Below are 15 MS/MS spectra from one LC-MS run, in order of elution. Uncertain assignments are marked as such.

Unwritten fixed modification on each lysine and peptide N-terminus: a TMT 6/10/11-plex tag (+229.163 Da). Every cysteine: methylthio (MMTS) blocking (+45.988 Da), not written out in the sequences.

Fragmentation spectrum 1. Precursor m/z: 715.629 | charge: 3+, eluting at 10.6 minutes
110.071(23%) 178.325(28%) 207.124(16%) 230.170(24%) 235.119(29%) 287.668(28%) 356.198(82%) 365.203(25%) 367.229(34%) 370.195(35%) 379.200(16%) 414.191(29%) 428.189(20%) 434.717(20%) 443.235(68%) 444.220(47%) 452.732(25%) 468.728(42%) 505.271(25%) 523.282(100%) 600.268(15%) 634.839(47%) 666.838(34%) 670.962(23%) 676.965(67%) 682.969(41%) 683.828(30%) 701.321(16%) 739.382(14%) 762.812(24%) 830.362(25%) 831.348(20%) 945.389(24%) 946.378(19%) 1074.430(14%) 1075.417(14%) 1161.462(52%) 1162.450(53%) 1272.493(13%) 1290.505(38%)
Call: HSS(ph)PHQSEDEEEPRDG
Estimated confidence: 75%
Alternative assignments: HS(ph)SPHQSEDEEEPRDG 20%
The peaks do not settle the modification site.
Labelled peaks for the first candidate:
* 110.071 = Imm-H
* 207.124 = int(PH-CO)
* 230.170 = cleaved tag
* 235.119 = int(PH)
* 367.229 = b1
* 379.200 = b5-H3PO4++
* 428.189 = b5++
* 444.220 = y4
* 523.282 = b3-H3PO4
* 682.969 = prec-H3PO4+++
* 762.812 = y13++
* 831.348 = y7
* 946.378 = y8
* 1075.417 = y9
* 1162.450 = y10
* 1272.493 = y11-H2O
* 1290.505 = y11

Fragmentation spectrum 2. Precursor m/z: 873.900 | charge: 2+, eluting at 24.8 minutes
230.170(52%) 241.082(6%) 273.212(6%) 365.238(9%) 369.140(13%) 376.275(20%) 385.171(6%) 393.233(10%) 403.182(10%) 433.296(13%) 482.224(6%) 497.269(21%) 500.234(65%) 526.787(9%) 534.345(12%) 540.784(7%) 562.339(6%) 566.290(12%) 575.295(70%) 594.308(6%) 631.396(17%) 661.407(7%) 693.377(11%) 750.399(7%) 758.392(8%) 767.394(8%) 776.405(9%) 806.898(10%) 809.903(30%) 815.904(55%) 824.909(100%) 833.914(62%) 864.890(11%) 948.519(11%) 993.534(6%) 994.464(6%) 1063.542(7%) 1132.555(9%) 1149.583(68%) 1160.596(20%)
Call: YGGSVGSRSS(ph)PPATD
Estimated confidence: 98%
Explained intensity: 58% | Peptide ends: one end was not made by the enzyme
Labelled peaks:
* 230.170 = cleaved tag
* 365.238 = a1
* 385.171 = y4-H2O
* 393.233 = b1
* 403.182 = y4
* 482.224 = y5-H2O
* 497.269 = b8++
* 500.234 = y5
* 540.784 = b9++
* 575.295 = b10-H3PO4++
* 594.308 = b4
* 693.377 = b5
* 750.399 = b6
* 758.392 = b14-H3PO4++
* 824.909 = prec-H3PO4++
* 864.890 = prec-H2O++
* 993.534 = b8
* 1063.542 = b9-NH3
* 1149.583 = b10-H3PO4

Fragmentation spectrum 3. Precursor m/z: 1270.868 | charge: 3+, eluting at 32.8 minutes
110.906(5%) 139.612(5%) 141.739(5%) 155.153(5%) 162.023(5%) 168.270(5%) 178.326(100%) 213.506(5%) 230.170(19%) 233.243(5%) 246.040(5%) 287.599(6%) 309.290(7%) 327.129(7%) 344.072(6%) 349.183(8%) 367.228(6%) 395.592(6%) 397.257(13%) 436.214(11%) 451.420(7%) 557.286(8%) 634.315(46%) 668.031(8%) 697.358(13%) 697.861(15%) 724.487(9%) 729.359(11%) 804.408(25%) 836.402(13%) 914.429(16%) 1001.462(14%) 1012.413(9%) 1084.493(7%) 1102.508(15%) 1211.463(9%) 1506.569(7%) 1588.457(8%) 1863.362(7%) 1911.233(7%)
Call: HKS(ph)GSM(ox)EEDVDTSPGGDYYTSPNS(ph)PTSSSR as its M+1 isotope
Estimated confidence: 80%
Alternative assignments: HKSGS(ph)M(ox)EEDVDTSPGGDYYTSPNS(ph)PTSSSR as its M+1 isotope 10%
The peaks do not settle the modification site.
Labelled peaks for the first candidate:
* 230.170 = cleaved tag
* 327.129 = int(PGGD)
* 349.183 = y3
* 367.228 = b1
* 397.257 = b3-H3PO4++
* 436.214 = y4
* 634.315 = y6
* 724.487 = b2
* 729.359 = b9-H3PO4++
* 836.402 = b11-H3PO4++
* 914.429 = y9-H3PO4
* 1001.462 = y10-H3PO4
* 1012.413 = y9
* 1102.508 = y11-H3PO4

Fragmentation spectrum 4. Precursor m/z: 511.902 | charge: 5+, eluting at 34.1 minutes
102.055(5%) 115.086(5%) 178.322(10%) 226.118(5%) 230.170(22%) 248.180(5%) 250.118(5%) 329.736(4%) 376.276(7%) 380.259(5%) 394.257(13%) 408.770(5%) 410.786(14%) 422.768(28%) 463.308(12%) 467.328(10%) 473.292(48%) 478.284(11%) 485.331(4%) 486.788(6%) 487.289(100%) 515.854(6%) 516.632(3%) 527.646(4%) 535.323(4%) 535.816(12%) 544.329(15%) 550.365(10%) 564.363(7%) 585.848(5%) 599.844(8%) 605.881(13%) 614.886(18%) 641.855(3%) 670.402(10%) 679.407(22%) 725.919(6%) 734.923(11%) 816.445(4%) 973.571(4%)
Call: KAEGEPQEES(-h2o)PLKSK
Estimated confidence: 90%
Explained intensity: 71%
Labelled peaks:
* 102.055 = Imm-E
* 226.118 = int(PQ)
* 230.170 = cleaved tag
* 329.736 = b2++
* 376.276 = y1
* 394.257 = b3++
* 410.786 = y3++
* 422.768 = b4++
* 463.308 = y2
* 467.328 = y4++
* 478.284 = b5-H2O++
* 487.289 = b5++
* 515.854 = y5++
* 535.816 = b6++
* 550.365 = y6++
* 599.844 = b7++
* 605.881 = y7-H2O++
* 614.886 = y7++
* 670.402 = y8-H2O++
* 679.407 = y8++
* 734.923 = y9-NH3++
* 973.571 = b5

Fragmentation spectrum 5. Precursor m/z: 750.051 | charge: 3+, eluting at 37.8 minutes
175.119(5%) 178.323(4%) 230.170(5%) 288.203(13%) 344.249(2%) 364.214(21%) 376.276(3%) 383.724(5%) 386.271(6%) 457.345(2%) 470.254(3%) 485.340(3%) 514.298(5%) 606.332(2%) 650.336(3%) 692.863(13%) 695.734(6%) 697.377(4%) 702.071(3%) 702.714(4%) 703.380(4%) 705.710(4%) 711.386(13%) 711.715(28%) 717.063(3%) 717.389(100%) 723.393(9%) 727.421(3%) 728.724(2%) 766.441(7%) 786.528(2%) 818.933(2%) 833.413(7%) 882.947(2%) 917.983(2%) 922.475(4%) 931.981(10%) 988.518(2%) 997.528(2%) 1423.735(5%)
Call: RVPS(ph)DSSLGTPDGRPELR
Estimated confidence: 90%
Explained intensity: 70% | Peptide ends: one end was not made by the enzyme
Labelled peaks:
* 175.119 = y1
* 230.170 = cleaved tag
* 288.203 = y2
* 364.214 = y6++
* 383.724 = b5-H3PO4++
* 386.271 = b1
* 457.345 = a2
* 470.254 = y8++
* 485.340 = b2
* 514.298 = y4
* 606.332 = b10-H3PO4++
* 692.863 = y13++
* 717.389 = prec-H3PO4+++
* 727.421 = y6
* 766.441 = b5-H3PO4
* 818.933 = b14-H3PO4++
* 833.413 = y16-H3PO4++
* 882.947 = y17-H3PO4++
* 922.475 = y8-NH3
* 931.981 = b16-H3PO4++
* 988.518 = b17-H3PO4++
* 1423.735 = b12-H3PO4

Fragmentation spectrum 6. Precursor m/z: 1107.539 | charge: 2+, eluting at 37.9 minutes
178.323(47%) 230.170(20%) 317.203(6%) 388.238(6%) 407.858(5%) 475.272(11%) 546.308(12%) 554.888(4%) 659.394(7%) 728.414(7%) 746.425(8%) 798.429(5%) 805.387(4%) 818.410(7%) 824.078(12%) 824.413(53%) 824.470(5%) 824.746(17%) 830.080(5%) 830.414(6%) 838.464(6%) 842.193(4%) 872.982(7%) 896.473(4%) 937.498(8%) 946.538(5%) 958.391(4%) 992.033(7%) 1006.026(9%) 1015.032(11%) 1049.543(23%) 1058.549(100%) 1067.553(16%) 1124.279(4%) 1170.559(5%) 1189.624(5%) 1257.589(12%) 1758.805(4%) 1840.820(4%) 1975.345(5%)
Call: SASALSISGGEEKS(ph)EHS
Estimated confidence: 98%
Explained intensity: 49% | Peptide ends: one end was not made by the enzyme
Labelled peaks:
* 230.170 = cleaved tag
* 317.203 = b1
* 388.238 = b2
* 475.272 = b3
* 546.308 = b4
* 659.394 = b5
* 728.414 = b6-H2O
* 746.425 = b6
* 798.429 = y5-H3PO4
* 838.464 = b13++
* 872.982 = b14-H3PO4++
* 937.498 = b15-H3PO4++
* 946.538 = b8
* 1006.026 = b16-H3PO4++
* 1058.549 = prec-H3PO4++
* 1170.559 = y9-H3PO4
* 1189.624 = b11
* 1257.589 = y10-H3PO4

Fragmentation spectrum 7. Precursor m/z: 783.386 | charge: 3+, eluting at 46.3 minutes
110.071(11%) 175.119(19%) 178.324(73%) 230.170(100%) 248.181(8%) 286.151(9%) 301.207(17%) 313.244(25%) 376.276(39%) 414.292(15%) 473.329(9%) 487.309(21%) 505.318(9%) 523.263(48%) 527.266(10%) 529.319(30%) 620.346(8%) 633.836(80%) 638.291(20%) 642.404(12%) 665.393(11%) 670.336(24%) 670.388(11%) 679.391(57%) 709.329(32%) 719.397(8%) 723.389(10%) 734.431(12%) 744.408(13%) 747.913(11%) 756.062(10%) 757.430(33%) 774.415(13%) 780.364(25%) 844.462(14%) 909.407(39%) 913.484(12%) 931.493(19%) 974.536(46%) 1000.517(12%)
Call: ALDLDSSCKEAADGYQR as its M+2 isotope
Estimated confidence: 99%
Explained intensity: 56%
Labelled peaks:
* 175.119 = y1
* 230.170 = cleaved tag
* 286.151 = y2-NH3
* 301.207 = b1
* 414.292 = b2
* 487.309 = int(KE)
* 523.263 = y4
* 529.319 = b3
* 633.836 = y9++
* 638.291 = y5
* 642.404 = b4
* 709.329 = y6
* 757.430 = b5
* 780.364 = y7
* 844.462 = b6
* 909.407 = y8
* 913.484 = b7-H2O
* 931.493 = b7

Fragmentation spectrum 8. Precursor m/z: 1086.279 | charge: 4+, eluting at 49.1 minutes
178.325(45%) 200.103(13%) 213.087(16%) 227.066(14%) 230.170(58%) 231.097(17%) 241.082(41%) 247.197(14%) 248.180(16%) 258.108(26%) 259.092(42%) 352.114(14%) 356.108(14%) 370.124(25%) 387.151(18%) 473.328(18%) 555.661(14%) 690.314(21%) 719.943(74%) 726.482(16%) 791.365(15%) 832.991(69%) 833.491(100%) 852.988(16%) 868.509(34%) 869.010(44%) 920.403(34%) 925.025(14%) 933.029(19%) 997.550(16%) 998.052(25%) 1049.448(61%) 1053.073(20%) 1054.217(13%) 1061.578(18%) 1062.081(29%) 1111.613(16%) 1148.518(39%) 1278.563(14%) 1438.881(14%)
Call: SDEETEQ(deam)VEEEAQEEEVQEEAPEPEEKPRPK
Estimated confidence: 90%
Explained intensity: 81%
Labelled peaks:
* 200.103 = int(AQ)
* 213.087 = int(ET-H2O)
* 230.170 = cleaved tag
* 231.097 = int(ET)
* 241.082 = int(EE-H2O)
* 258.108 = int(QE)
* 259.092 = int(EE)
* 387.151 = int(QEE)
* 473.328 = y2
* 555.661 = y10+++
* 690.314 = b4
* 719.943 = y8++
* 726.482 = y4
* 791.365 = b5
* 832.991 = y10++
* 833.491 = y10++ isotope
* 868.509 = y11++
* 869.010 = y11++ isotope
* 920.403 = b6
* 933.029 = y12++
* 997.550 = y13++
* 998.052 = y13++ isotope
* 1049.448 = b7
* 1053.073 = y14-NH3++
* 1061.578 = y14++
* 1062.081 = y14++ isotope
* 1148.518 = b8
* 1438.881 = y8

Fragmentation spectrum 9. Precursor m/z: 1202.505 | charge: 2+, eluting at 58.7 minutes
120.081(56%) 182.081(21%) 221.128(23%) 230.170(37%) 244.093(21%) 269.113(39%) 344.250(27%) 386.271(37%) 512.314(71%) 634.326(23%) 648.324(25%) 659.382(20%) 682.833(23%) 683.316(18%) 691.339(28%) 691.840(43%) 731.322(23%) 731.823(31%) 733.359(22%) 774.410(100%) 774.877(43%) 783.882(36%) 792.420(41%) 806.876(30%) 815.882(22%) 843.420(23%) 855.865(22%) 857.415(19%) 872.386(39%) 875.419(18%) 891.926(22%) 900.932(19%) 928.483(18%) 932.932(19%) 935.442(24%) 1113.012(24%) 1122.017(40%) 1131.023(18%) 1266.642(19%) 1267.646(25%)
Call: RGS(ph)FDATGSGFSM(ox)TFSSSSY
Estimated confidence: 45%
Alternative assignments: RGSFDATGSGFS(ph)M(ox)TFSSSSY 25%
The peaks do not settle the modification site.
Labelled peaks for the first candidate:
* 120.081 = Imm-F
* 182.081 = y1
* 230.170 = cleaved tag
* 269.113 = y2
* 386.271 = b1
* 512.314 = b3-H3PO4
* 659.382 = b4-H3PO4
* 691.339 = b12-H3PO4++
* 691.840 = b12-H3PO4++ isotope
* 731.322 = b12-H2O++
* 731.823 = b12-NH3++
* 774.410 = b5-H3PO4
* 855.865 = b14-NH3++
* 872.386 = b5

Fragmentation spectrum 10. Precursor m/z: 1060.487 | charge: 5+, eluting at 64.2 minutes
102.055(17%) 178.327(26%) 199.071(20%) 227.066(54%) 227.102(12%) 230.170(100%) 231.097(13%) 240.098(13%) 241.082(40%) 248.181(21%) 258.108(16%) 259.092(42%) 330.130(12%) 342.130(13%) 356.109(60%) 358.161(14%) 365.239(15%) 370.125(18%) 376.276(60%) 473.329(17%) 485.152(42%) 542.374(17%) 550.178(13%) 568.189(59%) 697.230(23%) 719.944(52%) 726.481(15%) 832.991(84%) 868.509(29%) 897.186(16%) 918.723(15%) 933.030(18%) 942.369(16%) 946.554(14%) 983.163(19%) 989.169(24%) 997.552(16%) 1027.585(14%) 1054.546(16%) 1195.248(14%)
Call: M(ox)SDEETEQVEEQYEEEEEAQEEEVQEEAPEPEEKPRPK as its M+3 isotope
Estimated confidence: 30%
Alternative assignments: M(ox)SDEETEQVEEQYEEEEEAQEEEVQ(deam)EEAPEPEEKPRPK as its M+2 isotope 10%; M(ox)SDEETEQVEEQ(deam)YEEEEEAQEEEVQEEAPEPEEKPRPK as its M+2 isotope 5%; M(ox)SDEETEQVEEQYEEEEEAQ(deam)EEEVQEEAPEPEEKPRPK as its M+2 isotope 5%
Either deamidation, or the instrument picked a heavier isotope.
Labelled peaks for the first candidate:
* 102.055 = Imm-E
* 230.170 = cleaved tag
* 330.130 = int(EEA)
* 358.161 = int(VEE)
* 376.276 = y1
* 473.329 = y2
* 542.374 = y5++
* 719.944 = y8++
* 726.481 = y4
* 832.991 = y10++
* 868.509 = y11++
* 933.030 = y12++
* 997.552 = y13++

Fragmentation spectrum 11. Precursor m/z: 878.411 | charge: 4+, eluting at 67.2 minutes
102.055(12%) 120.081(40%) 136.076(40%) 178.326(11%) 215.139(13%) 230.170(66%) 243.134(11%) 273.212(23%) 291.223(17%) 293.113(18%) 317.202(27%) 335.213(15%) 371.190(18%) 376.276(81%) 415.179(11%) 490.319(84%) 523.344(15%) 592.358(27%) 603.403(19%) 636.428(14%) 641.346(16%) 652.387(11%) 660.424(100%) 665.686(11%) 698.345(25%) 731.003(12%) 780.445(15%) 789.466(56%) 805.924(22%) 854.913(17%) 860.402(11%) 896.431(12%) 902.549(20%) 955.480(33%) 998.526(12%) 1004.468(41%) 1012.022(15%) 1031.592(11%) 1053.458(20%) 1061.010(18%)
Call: EGKLS(ph)LDEGGS(ph)DTES(ph)LYEIEGLNK
Estimated confidence: 45%
Alternative assignments: EGKLS(ph)LDEGGS(ph)DT(ph)ESLYEIEGLNK 25%; EGKLS(ph)LDEGGS(ph)DTESLY(ph)EIEGLNK 10%
The peaks do not settle the modification site.
Labelled peaks for the first candidate:
* 102.055 = Imm-E
* 136.076 = Imm-Y
* 215.139 = int(EI-CO)
* 230.170 = cleaved tag
* 243.134 = int(EI)
* 293.113 = int(YE)
* 376.276 = y1
* 415.179 = int(LDEG)
* 490.319 = y2
* 592.358 = b7-H3PO4++
* 603.403 = y3
* 641.346 = b7++
* 660.424 = y4
* 789.466 = y5
* 854.913 = b12-H3PO4++
* 902.549 = y6
* 1031.592 = y7
* 1053.458 = b15-H3PO4++

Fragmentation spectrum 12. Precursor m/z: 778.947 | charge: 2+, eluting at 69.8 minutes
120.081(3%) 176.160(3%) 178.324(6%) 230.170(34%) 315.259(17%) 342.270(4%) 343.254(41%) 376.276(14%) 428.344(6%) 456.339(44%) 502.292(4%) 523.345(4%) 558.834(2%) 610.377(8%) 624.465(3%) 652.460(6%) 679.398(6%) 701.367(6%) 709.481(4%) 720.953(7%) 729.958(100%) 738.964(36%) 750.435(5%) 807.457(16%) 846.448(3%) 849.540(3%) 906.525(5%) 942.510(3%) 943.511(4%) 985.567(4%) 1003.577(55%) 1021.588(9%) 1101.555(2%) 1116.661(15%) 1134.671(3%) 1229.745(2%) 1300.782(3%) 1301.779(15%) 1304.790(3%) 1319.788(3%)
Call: ILPVGAS(ph)SFK
Estimated confidence: 98%
Explained intensity: 78% | Peptide ends: one end was not made by the enzyme
Labelled peaks:
* 120.081 = Imm-F
* 230.170 = cleaved tag
* 315.259 = a1
* 343.254 = b1
* 376.276 = y1
* 428.344 = a2
* 456.339 = b2
* 502.292 = y8-H3PO4++
* 523.345 = y2
* 558.834 = y9-H3PO4++
* 610.377 = y3
* 624.465 = a4
* 652.460 = b4
* 679.398 = y4-H3PO4
* 709.481 = b5
* 729.958 = prec-H3PO4++
* 750.435 = y5-H3PO4
* 807.457 = y6-H3PO4
* 849.540 = b7-H3PO4
* 906.525 = y7-H3PO4
* 1003.577 = y8-H3PO4
* 1101.555 = y8
* 1116.661 = y9-H3PO4

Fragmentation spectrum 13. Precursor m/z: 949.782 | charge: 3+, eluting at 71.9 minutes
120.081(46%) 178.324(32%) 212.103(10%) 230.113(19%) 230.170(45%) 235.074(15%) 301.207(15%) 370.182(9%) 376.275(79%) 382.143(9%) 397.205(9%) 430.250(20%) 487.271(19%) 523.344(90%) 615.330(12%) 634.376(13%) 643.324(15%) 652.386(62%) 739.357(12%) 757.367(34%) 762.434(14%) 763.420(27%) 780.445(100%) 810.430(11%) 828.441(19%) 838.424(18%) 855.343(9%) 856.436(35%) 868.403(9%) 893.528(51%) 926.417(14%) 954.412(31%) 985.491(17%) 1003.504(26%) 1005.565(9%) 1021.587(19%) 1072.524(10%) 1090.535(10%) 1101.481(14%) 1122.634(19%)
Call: AEGS(ph)SNVFSM(ox)FDQTQIQEFK
Estimated confidence: 50%
Alternative assignments: AEGSS(ph)NVFSM(ox)FDQTQIQEFK 45%
The peaks do not settle the modification site.
Labelled peaks for the first candidate:
* 120.081 = Imm-F
* 212.103 = int(QT-H2O)
* 230.113 = int(QT)
* 230.170 = cleaved tag
* 235.074 = int(SM(ox))
* 301.207 = b1
* 376.275 = y1
* 382.143 = int(FSM(ox))
* 430.250 = b2
* 487.271 = b3
* 523.344 = y2
* 634.376 = y3-H2O
* 643.324 = b5-H3PO4
* 652.386 = y3
* 757.367 = b6-H3PO4
* 762.434 = y4-H2O
* 763.420 = y4-NH3
* 780.445 = y4
* 855.343 = b6
* 856.436 = b7-H3PO4
* 893.528 = y5
* 926.417 = a7
* 954.412 = b7
* 1003.504 = b8-H3PO4
* 1021.587 = y6
* 1090.535 = b9-H3PO4
* 1101.481 = b8
* 1122.634 = y7

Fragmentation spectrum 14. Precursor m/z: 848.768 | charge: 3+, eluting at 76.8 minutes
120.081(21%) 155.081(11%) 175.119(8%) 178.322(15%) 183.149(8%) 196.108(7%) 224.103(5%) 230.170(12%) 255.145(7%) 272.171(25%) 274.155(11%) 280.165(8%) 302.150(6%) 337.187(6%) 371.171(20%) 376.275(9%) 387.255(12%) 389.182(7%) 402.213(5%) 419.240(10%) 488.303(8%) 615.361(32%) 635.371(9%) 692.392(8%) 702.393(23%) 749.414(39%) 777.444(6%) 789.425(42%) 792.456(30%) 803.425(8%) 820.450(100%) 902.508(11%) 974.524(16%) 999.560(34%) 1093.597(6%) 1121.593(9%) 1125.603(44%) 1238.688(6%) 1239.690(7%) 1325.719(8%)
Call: RTFGGAPGFSLGS(ph)PLSSPVFPR as its M+1 isotope
Estimated confidence: 99%
Explained intensity: 49%
Labelled peaks:
* 120.081 = Imm-F
* 155.081 = int(PG)
* 175.119 = y1
* 230.170 = cleaved tag
* 255.145 = y2-NH3
* 272.171 = y2
* 302.150 = int(PGF)
* 389.182 = int(PGFS)
* 402.213 = y3-NH3
* 419.240 = y3
* 615.361 = y5
* 702.393 = y6
* 789.425 = y7
* 902.508 = y8
* 999.560 = y9
* 1125.603 = y11-H3PO4
* 1238.688 = y12-H3PO4
* 1239.690 = y12-H3PO4 isotope
* 1325.719 = y13-H3PO4

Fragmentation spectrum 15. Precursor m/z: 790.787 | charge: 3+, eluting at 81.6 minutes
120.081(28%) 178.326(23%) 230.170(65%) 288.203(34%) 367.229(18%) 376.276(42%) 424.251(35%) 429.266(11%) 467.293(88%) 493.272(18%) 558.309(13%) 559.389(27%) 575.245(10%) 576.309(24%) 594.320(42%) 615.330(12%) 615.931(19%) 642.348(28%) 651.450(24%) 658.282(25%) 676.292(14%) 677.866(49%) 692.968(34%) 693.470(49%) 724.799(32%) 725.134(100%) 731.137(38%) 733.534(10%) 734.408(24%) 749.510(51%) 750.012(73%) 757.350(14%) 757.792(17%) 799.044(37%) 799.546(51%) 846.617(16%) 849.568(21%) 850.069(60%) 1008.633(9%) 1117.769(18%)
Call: HGCTVLT(ph)ALGTILKK as its M+2 isotope
Estimated confidence: 85%
Alternative assignments: HGCT(ph)VLTALGTILKK as its M+2 isotope 10%
The peaks do not settle the modification site.
Explained intensity: 50%
Labelled peaks for the first candidate:
* 230.170 = cleaved tag
* 367.229 = b1
* 376.276 = y1
* 424.251 = b2
* 559.389 = y6++
* 615.931 = y7++
* 651.450 = y8++
* 692.968 = y9-H3PO4++
* 693.470 = y9-H3PO4++ isotope
* 733.534 = y2
* 749.510 = y10-H3PO4++
* 750.012 = y10-H3PO4++ isotope
* 799.044 = y11-H3PO4++
* 799.546 = y11-H3PO4++ isotope
* 846.617 = y3
* 849.568 = y12-H3PO4++
* 850.069 = y12-H3PO4++ isotope
* 1117.769 = y6

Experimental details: Origin (species): Mus musculus. Sample conditions: strain: C57BL/6J; material: quadriceps muscle; extract: TiO2 phosphopeptide enrichment (acetyl-lysine flow-through); sex: male; mixed groups: young, aged, aged + Corylin, pooled reference. Digestion: trypsin. Recorded on Orbitrap Fusion Lumos.